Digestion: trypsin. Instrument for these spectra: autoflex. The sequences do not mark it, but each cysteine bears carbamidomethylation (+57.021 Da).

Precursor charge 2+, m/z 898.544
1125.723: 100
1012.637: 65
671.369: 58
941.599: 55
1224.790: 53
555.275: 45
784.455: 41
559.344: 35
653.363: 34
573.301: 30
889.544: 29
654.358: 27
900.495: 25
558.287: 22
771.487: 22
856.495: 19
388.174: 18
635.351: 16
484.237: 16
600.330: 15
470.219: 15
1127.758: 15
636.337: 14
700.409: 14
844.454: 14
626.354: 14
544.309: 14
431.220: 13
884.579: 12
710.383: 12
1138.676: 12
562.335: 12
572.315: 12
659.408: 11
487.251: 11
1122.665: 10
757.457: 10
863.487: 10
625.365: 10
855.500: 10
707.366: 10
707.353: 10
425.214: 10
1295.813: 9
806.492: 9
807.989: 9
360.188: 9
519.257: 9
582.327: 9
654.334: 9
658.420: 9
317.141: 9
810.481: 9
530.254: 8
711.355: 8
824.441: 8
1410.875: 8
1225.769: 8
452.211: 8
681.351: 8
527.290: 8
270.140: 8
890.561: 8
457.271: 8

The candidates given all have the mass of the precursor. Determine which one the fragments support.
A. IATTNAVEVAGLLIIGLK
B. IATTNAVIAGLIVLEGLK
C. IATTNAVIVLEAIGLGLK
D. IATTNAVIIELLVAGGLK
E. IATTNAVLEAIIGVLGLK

Pick B, IATTNAVIAGLIVLEGLK.

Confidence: firm
Labelled peaks: 559.344 [y5], 658.420 [y6], 771.487 [y7], 884.579 [y8], 941.599 [y9], 1012.637 [y10], 1125.723 [y11], 1224.790 [y12], 1295.813 [y13], 806.492 [y16 2+], 572.315 [b6], 671.369 [b7], 784.455 [b8], 855.500 [b9], 1138.676 [b12], 484.237 [b5-NH3], 555.275 [b6-NH3], 653.363 [b7-H2O], 654.334 [b7-NH3], 544.309 [a6], 889.544 [p-H2O 2+]